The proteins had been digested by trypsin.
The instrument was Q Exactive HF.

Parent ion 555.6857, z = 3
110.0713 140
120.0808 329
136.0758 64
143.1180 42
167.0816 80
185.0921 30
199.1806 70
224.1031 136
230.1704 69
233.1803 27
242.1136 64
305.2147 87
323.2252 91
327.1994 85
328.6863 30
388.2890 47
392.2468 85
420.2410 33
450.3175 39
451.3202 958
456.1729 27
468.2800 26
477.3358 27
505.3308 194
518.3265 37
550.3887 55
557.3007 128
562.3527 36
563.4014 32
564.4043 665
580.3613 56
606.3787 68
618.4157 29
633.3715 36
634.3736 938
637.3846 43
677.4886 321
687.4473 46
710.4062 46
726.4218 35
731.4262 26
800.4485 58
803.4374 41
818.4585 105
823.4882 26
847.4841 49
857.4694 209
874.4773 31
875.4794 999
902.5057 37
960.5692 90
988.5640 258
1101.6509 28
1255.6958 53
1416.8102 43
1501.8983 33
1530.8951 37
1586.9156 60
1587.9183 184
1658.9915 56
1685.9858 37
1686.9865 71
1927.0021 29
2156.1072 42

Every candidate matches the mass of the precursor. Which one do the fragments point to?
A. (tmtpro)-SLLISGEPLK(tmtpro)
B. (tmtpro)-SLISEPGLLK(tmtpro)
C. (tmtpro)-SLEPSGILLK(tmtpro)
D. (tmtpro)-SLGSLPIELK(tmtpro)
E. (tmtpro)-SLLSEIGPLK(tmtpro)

Answer: C
A count of matched b and y ions gives 6 for A, 8 for B, 11 for C, 6 for D and 6 for E.

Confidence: secure, 99%
Fragment ions: 451.32 [y1], 564.40 [y2], 677.49 [y3], 392.25 [b1], 505.33 [b2], 634.37 [b3], 731.43 [b4], 818.46 [b5], 875.48 [b6], 988.56 [b7], 1101.65 [b8], 800.45 [b5-H2O], 857.47 [b6-H2O], 477.34 [a2], 606.38 [a3], 847.48 [a6], 960.57 [a7], 167.08 [internal-PS-H2O], 185.09 [internal-PS], 224.10 [internal-PSG-H2O], 242.11 [internal-PSG], 468.28 [internal-PSGIL], 305.21 [whole tag]